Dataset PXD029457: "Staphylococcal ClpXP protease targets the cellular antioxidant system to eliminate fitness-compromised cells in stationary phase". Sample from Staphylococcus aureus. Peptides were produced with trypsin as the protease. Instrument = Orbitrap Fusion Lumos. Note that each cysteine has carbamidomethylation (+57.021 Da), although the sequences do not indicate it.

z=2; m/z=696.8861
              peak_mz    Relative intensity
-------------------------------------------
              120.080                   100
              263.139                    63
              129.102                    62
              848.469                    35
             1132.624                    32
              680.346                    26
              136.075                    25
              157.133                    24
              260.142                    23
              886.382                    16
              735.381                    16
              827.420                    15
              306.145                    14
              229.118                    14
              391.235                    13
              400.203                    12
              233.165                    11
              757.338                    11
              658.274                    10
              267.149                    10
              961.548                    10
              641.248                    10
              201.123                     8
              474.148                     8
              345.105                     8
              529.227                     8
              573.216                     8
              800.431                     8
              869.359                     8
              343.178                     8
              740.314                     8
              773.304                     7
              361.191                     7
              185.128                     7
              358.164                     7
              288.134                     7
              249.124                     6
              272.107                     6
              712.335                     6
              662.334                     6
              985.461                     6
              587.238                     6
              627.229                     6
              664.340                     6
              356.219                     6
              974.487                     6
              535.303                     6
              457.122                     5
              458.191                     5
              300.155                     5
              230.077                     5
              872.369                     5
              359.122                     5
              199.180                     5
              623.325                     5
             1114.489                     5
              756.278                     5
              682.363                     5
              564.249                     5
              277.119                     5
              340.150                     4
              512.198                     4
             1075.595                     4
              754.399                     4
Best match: FLGNIIAEVFNR
Probability correct: 99%
Mods: none
Elemental formula: C65H101N17O17
Matched intensity: 29%
Bond coverage: 7 of 11
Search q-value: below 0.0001
Precursor neutral mass: 1391.758 Da
Order not fixed by the main ion series: F1-L2, V9-R12
Peaks accounted for:
120.08,imm. F
233.17,a2
300.16,int. AEV
361.19,int. VFN
535.30,y4
664.34,y5
735.38,y6
848.47,y7
961.55,y8
1075.60,y9
1132.62,y10